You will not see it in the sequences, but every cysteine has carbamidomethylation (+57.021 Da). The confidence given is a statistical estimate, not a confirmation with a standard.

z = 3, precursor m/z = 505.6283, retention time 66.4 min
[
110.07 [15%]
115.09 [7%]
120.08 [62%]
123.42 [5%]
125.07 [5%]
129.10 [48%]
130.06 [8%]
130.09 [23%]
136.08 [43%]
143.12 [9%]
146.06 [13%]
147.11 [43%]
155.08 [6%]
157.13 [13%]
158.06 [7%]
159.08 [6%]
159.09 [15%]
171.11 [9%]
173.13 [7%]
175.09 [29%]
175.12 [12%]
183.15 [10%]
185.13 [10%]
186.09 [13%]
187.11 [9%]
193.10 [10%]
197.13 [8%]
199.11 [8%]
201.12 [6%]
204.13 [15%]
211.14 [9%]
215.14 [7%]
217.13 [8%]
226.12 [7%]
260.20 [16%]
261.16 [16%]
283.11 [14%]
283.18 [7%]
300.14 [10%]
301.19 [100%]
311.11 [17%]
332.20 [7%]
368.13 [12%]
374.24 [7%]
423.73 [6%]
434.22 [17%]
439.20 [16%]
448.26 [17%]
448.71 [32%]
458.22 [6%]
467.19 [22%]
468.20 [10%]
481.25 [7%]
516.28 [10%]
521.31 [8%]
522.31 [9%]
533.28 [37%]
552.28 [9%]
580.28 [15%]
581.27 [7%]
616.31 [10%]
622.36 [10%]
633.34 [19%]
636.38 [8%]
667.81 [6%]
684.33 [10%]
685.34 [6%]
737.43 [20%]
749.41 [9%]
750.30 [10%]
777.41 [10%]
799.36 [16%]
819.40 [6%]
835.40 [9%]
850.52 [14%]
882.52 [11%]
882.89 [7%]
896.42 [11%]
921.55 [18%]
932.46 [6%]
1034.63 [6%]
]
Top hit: LGYFLALTGYRLK
How sure: very high, 99%
Modified residues: none
Formula: C74H115N17O17
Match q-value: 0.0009
Organism: Mus musculus
Precursor neutral mass: 1513.863 Da
Explained peaks: imm. F at 120.08, y(1)-H2O at 129.10, y(1)-NH3 at 130.09, imm. Y at 136.08, a(2) at 143.12, y(1) at 147.11, b(2) at 171.11, y(2) at 260.20, FLA internal at 332.20, b(4) at 481.25, y(5) at 636.38, y(6) at 737.43, y(7) at 850.52, y(8) at 921.55, y(9) at 1034.63

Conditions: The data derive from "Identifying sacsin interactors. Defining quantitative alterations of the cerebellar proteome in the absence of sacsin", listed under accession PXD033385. The study covers Homo sapiens and Mus musculus. Recorded for this sample: strain: C57BL/6; material: cerebellum; genotype: wild type; extract: whole tissue lysate (8 M urea); method: Orbitrap Exploris 480. Peptides were produced with trypsin as the protease. Fragmentation mode: HCD.